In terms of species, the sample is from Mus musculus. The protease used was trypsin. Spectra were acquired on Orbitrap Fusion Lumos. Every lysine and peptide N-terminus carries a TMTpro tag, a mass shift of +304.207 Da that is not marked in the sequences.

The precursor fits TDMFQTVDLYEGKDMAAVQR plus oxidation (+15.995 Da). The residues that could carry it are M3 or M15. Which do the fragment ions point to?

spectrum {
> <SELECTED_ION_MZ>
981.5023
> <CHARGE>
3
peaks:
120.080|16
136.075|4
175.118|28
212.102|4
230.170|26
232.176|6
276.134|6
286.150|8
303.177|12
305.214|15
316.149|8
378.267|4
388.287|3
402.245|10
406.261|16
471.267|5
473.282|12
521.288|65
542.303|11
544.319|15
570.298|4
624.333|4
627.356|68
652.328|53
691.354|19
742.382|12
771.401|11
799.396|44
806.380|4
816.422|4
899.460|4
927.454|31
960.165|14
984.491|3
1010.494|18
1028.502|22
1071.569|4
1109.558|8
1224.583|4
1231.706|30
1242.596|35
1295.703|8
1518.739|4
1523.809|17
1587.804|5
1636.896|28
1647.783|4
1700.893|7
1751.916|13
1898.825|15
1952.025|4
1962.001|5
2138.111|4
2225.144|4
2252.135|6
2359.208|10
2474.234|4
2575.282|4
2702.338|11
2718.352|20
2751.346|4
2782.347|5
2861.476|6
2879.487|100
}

The ions b3 at 652.328, b4 at 799.396 and b8 at 1242.596 fit M15 and not M3. Position of the modification: M15. Written out: TDMFQTVDLYEGKDM(+15.99)AAVQR.

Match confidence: confident, 99%
Peak identities:
mz,ion
627.356,y6-CH4SO
521.288,b2
652.328,b3
799.396,b4
1242.596,b8
927.454,b5
1231.706,y9-CH4SO
175.118,y1
1636.896,y12-CH4SO
1028.502,b6
691.354,y6
1010.494,b6-H2O
1523.809,y11-CH4SO
120.080,imm(F)
406.261,b1
544.319,y5
305.214,whole tag
960.165,precursor-CH4SO(3+)
1751.916,y13-CH4SO
473.282,y4
742.382,y7-CH4SO
303.177,y2
771.401,a4
402.245,y3
1109.558,b7-H2O
316.149,int. TVD
1295.703,y9
286.150,y2-NH3
1700.893,y12
2252.135,b14
276.134,int. FQ
1587.804,y11
1952.025,y15-CH4SO
806.380,y7
378.267,a1
899.460,y13-H2O(2+)
1224.583,b8-H2O
624.333,a3
1647.783,b11
136.075,imm(Y)
2751.346,b19-NH3
1518.739,b10